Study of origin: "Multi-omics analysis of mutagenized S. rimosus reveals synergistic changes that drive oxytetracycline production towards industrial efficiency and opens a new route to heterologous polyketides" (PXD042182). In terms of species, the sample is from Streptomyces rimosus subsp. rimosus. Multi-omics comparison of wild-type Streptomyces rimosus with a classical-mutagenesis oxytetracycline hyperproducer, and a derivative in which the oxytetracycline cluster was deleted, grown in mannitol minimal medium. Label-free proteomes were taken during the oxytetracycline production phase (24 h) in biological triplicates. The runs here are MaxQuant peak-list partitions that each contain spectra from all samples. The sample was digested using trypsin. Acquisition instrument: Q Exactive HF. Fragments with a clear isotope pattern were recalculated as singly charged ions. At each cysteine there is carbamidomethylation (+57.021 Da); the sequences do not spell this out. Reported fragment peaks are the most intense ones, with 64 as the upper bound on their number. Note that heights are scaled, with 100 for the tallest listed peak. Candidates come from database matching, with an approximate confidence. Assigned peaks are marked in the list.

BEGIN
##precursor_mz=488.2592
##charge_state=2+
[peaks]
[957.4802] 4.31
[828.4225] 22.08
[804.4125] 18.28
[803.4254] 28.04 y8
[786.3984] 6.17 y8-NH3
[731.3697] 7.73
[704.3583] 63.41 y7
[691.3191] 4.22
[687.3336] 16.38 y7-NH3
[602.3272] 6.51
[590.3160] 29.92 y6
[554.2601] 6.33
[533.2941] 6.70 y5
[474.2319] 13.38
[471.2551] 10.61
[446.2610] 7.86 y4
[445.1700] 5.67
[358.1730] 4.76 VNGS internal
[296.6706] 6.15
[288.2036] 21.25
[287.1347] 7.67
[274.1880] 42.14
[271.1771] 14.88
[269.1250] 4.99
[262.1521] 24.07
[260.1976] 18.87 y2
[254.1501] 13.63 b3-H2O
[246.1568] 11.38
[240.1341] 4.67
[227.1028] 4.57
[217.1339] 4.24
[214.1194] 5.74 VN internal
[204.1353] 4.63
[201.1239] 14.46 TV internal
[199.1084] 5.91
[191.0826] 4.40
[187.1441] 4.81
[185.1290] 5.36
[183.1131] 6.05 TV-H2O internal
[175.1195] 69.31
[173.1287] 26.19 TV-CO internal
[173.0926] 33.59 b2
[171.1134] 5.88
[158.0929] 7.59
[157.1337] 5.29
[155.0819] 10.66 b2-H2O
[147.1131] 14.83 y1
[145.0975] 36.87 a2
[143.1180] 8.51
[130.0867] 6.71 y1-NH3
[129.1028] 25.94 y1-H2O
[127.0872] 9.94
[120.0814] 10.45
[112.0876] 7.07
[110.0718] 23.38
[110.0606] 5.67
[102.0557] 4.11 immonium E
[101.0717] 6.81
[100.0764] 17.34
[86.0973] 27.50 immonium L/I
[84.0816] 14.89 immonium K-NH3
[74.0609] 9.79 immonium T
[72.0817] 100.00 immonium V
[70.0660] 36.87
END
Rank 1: ATVNGSGELK
How sure: secure
Elemental formula: C40H70N12O16
Theoretical neutral mass: 974.5033 Da
Mass error: +0.6 ppm
Cleavages seen: 7 of 9
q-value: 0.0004
Source protein: Nucleoid-associated protein SRIMR7_18125 (SRIMR7_18125, A0ABY3Z3F3)
Residues whose order the peaks leave open: A1-T2, G7-E8